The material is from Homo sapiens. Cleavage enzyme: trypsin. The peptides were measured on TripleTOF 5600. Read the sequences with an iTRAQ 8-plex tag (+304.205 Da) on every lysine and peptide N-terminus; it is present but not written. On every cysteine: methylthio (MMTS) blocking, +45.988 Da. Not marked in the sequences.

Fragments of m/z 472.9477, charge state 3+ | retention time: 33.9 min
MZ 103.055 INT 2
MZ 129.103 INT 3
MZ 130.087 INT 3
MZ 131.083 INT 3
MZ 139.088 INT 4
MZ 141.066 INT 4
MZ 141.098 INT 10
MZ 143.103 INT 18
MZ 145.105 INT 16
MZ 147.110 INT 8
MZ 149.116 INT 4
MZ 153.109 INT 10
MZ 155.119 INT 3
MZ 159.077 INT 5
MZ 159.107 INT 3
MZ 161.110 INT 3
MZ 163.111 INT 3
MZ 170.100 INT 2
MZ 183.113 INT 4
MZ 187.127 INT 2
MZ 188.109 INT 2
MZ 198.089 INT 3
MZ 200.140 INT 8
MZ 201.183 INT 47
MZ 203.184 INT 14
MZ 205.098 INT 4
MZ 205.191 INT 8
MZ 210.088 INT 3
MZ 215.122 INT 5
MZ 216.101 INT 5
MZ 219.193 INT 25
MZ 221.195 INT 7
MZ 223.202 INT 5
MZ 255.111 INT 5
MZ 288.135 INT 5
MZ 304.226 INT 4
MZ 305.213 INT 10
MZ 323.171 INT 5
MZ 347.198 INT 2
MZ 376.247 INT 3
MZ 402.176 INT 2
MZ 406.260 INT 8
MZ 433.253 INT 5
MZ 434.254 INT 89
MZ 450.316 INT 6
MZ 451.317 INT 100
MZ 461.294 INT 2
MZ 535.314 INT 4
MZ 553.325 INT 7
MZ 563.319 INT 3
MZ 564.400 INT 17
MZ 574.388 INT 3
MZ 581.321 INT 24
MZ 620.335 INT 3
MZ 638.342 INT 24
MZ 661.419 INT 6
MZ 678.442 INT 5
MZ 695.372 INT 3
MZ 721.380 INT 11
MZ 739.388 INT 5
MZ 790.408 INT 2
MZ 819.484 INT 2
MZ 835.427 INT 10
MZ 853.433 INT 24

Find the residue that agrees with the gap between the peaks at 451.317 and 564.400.
The gap amounts to 113.083; the matching residue is leucine or isoleucine (L/I) at residue mass 113.084.

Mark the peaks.
451.317 [y1], 564.400 [y2], 678.442 [y3], 434.254 [b1], 581.321 [b2], 638.342 [b3], 739.388 [b4], 853.433 [b5], 661.419 [y3-NH3], 819.484 [y5-NH3], 620.335 [b3-H2O], 721.380 [b4-H2O], 835.427 [b5-H2O], 406.260 [a1], 553.325 [a2], 131.083 [internal GT-CO], 141.066 [internal GT-H2O], 159.077 [internal GT], 205.098 [internal FG], 305.213 [tag ion]

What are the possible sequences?
EFGTNIK - 0.99